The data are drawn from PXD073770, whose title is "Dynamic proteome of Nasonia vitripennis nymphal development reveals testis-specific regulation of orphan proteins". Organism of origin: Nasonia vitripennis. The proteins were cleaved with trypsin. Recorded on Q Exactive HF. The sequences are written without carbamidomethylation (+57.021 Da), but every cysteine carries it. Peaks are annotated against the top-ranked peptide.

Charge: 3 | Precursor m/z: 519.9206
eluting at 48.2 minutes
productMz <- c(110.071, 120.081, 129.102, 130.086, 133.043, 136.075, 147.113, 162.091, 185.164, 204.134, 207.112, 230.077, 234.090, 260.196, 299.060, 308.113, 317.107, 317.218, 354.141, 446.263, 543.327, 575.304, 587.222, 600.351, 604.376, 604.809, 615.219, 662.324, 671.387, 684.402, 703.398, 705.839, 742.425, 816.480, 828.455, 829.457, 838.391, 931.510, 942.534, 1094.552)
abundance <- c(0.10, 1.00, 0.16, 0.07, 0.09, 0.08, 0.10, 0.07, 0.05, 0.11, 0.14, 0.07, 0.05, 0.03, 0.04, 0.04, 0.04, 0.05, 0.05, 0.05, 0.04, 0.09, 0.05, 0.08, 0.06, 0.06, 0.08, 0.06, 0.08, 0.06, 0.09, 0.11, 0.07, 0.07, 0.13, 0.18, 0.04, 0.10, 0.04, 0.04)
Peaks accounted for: {"120.081": "F immonium", "129.102": "y1-H2O", "130.086": "y1-NH3", "136.075": "Y immonium", "147.113": "y1", "204.134": "y2", "207.112": "a2", "230.077": "internal-DN", "317.107": "internal-SDN", "317.218": "y3", "446.263": "y4", "575.304": "y5", "604.809": "y10++", "662.324": "y11++", "703.398": "y6", "705.839": "y12++", "816.480": "y7", "931.510": "y8"}
Assignment: FSDNYDLKEELGK 0.99
Mods: none | Calculated mass: 1556.7359 Da | Precursor mass error: +2.6 ppm | Intensity explained: 63% | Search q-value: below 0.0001
Probably co-isolated: CTTDHISAAGPWLK [z=3] - y2 260.196, y4 543.327, y5 600.351, b5 615.219, y6 671.387, y7 742.425, y8 829.457, y9 942.534